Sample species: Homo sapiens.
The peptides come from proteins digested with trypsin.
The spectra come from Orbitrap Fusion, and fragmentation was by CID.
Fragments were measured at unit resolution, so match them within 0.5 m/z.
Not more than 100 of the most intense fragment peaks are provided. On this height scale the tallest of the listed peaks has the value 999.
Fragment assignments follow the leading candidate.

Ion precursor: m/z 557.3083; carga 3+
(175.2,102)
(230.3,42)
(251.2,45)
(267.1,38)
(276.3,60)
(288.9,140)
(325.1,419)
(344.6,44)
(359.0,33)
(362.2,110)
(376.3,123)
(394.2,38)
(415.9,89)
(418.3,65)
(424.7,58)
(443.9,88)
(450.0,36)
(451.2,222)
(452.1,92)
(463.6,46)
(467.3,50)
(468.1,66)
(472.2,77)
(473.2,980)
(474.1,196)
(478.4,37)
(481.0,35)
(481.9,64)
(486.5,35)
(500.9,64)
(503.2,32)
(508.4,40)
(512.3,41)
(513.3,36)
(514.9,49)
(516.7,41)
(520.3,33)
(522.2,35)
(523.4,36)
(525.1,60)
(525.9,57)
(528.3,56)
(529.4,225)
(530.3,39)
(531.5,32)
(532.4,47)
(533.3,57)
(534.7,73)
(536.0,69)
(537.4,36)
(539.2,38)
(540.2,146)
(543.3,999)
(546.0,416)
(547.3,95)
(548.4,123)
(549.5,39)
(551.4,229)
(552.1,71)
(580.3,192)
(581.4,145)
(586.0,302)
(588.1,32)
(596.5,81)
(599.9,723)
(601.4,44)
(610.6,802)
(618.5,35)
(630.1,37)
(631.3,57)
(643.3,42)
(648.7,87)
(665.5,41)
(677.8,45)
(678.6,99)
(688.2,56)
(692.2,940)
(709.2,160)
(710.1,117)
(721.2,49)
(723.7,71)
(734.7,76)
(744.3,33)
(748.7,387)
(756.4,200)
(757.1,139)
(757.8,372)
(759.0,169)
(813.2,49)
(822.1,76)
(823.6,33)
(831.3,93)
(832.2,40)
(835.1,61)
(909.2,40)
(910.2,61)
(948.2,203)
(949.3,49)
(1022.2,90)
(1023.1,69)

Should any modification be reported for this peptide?
Yes, the peptide carries a TMT 6/10/11-plex tag on the N-terminus.

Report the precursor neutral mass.
It is 1668.903 Da, since (m/z − 1.00728) × 3 gives that value.

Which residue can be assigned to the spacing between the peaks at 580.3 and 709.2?
That is a gap of 128.9, so it matches glutamate (E) (residue mass 129.0).

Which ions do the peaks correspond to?
  175.2 y1 +R
  451.2 y3 +YI
  580.3 y4 +E
  709.2 y5 +E
  533.3 b2 +[TMT6plex]-FR
  325.1 b3(2+) +D
  546.0 b7(2+)
  610.6 b8(2+) +E
  692.2 b9(2+) +Y
  748.7 b10(2+) +I
  415.9 b5-H2O(2+)
  551.4 prec-H2O(3+)
  452.1 y3 iso1

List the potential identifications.
[TMT6plex]-FRDLSIEEYIR (confidence 0.99)

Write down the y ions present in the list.
y1, y3, y4 and y5.

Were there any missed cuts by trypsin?
Total missed: 1 (after R2).

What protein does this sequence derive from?
Probable arginine--tRNA ligase, mitochondrial (RARS2, Q5T160), residues 244 to 254.

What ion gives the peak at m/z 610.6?
Ion b8(2+) is the peak at m/z 610.6: the first 8 residues (FRDLSIEE), charge 2+.